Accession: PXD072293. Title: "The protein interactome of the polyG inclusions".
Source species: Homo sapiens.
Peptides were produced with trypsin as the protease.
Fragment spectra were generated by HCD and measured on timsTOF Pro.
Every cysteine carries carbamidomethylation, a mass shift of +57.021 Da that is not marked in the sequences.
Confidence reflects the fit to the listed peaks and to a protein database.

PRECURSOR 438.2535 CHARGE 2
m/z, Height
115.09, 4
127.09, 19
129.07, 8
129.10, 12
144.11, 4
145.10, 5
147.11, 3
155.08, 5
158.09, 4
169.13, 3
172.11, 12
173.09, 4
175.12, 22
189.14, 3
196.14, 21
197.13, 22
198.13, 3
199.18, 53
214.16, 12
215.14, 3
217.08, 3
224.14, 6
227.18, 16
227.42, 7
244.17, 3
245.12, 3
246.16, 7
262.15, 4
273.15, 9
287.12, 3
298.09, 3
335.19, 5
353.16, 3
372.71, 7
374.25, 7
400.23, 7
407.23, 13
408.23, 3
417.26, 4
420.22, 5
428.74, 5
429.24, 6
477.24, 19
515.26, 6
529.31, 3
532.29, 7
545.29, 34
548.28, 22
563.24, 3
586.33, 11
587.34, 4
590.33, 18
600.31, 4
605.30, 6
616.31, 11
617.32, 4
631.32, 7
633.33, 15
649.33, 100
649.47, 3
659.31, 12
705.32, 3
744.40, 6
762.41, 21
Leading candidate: ILTASQSR
Confidence in the match: secure, 99%
Next best: none in contention
Elemental formula: C36H66N12O13
Calculated mass: 874.4872 Da
Bonds covered: 6 of 7
Taxon: Homo sapiens
Neutral mass: 874.492 Da
Assigned peaks: y1 at 175.12, y2 at 262.15, y4 at 477.24, y5 at 548.28, y6 at 649.33, y7 at 762.41, b2 at 227.18, y1-NH3 at 158.09, y2-NH3 at 245.12, y6-H2O at 631.32, y7-H2O at 744.40, y7-H2O^2 at 372.71, a2 at 199.18, p-H2O^2 at 429.24, internal TA-CO at 145.10, internal TA-H2O at 155.08, internal TA at 173.09, internal LT-H2O at 197.13, internal LT at 215.14